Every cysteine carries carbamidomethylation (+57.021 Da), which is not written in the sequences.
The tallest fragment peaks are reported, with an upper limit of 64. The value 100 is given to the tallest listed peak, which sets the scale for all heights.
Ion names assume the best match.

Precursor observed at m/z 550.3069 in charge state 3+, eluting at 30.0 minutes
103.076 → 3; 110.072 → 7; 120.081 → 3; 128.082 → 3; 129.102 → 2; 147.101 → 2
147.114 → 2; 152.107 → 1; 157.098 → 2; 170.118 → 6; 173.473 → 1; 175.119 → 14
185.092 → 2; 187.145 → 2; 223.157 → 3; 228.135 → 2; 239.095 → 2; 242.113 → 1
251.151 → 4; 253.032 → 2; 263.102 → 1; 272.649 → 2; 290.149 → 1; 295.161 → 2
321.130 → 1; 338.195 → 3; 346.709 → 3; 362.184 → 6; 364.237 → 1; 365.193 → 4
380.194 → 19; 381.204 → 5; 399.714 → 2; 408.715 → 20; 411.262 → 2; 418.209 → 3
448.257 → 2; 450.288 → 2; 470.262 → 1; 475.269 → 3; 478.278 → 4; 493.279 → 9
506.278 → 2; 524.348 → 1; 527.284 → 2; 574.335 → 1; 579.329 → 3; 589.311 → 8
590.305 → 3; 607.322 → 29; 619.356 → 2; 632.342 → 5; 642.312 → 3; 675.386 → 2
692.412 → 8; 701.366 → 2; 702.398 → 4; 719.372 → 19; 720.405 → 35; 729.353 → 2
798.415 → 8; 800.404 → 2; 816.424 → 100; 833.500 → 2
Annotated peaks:
H immonium: 110.072
int PS-CO: 157.098
y1: 175.119
int PS: 185.092
int LH-CO: 223.157
int IN: 228.135
int LH: 251.151
y2: 290.149
b5-H2O++: 295.161
b3-H2O: 362.184
int LHI: 364.237
int HIN: 365.193
b3: 380.194
y6-H2O++: 399.714
y6++: 408.715
int LIPS: 411.262
y3: 418.209
b4-H2O: 475.269
int LHIN: 478.278
b4: 493.279
int PSK(+86.04)Q: 527.284
a5: 579.329
b5-H2O: 589.311
b5: 607.322
y4: 632.342
int PSK(+86.04)QD: 642.312
a6: 692.412
y5-H2O: 701.366
b6-H2O: 702.398
y5: 719.372
b6: 720.405
y6-H2O: 798.415
y6: 816.424
b7: 833.500
Leading candidate: ELHINLIPSK(+86.04)QDR (90%)
Molecular formula: C72H121N21O23
From protein: Heat shock protein HSP 90-alpha (Hsp90aa1, P07901)
Protein's organism: Mus musculus
Neutral mass: 1647.899 Da
Order not fixed by the main ion series: E1-H3

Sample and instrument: Source species: Mus musculus. Cleaved with trypsin. Fragmentation by HCD; spectra measured on Q Exactive Plus.